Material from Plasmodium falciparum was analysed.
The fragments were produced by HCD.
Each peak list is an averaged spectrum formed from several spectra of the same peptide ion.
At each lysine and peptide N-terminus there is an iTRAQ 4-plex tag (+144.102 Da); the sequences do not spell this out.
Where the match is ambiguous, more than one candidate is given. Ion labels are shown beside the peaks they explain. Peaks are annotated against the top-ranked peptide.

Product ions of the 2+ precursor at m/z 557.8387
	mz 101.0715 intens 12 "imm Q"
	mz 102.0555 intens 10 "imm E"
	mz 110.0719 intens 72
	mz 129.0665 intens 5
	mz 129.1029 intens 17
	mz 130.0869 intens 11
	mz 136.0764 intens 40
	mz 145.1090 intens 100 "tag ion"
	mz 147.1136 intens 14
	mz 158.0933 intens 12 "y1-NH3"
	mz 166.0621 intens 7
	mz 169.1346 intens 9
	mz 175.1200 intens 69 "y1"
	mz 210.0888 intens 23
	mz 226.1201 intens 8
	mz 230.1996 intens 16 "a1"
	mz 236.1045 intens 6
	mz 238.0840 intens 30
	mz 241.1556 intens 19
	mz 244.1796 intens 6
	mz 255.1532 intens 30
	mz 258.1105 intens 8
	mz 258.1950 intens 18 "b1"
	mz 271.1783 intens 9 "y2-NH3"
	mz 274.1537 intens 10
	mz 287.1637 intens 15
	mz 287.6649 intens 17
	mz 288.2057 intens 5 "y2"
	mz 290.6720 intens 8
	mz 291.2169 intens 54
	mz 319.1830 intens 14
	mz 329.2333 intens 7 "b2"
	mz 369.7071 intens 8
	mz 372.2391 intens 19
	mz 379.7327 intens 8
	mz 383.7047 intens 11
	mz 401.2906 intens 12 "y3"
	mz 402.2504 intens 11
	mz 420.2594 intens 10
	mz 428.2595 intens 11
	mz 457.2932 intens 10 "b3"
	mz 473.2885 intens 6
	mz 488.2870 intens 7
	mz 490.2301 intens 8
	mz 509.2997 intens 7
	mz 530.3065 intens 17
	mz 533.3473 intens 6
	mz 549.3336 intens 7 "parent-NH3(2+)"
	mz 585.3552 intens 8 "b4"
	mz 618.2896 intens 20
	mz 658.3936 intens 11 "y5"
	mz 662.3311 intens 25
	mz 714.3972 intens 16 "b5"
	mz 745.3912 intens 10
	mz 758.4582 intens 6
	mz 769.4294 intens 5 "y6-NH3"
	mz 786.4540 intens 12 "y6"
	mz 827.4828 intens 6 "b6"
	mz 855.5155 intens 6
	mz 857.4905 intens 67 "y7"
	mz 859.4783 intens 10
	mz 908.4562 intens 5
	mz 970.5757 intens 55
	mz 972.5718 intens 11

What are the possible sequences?
IAQQELLR
Estimated confidence: 99%

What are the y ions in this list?
y1, y2, y3, y5, y6 and y7.

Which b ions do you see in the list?
b1, b2, b3, b4, b5 and b6.